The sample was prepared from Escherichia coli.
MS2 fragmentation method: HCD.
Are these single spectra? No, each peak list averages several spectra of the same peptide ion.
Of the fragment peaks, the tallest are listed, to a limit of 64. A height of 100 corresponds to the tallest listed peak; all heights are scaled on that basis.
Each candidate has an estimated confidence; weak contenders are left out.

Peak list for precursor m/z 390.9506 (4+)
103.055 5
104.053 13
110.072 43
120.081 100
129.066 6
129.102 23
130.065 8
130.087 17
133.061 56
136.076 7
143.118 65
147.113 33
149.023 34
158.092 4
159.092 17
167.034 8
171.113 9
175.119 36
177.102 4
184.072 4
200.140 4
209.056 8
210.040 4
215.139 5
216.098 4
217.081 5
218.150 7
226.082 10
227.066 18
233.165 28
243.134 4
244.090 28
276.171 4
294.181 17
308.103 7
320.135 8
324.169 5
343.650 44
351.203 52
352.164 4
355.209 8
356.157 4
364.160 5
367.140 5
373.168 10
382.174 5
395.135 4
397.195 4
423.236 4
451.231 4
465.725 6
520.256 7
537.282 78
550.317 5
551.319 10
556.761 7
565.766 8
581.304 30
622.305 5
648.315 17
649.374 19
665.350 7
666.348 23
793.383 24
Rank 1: GLFIEAHPDPEHAK, 99%
Modified residues: none | Elemental formula: C71H105N19O21 | Monoisotopic mass: 1559.7732 Da | Bond coverage: 9 of 13
Ions assigned: 110.072 = imm H, 120.081 = imm F, 129.102 = y1-H2O, 130.087 = y1-NH3, 143.118 = a2, 147.113 = y1, 171.113 = b2, 200.140 = y2-H2O, 218.150 = y2, 355.209 = y3, 364.160 = internal PEH, 397.195 = y7 2+, 451.231 = internal IEAH, 465.725 = y8 2+, 556.761 = y10-H2O 2+, 565.766 = y10 2+, 581.304 = y5, 622.305 = y11 2+, 793.383 = y7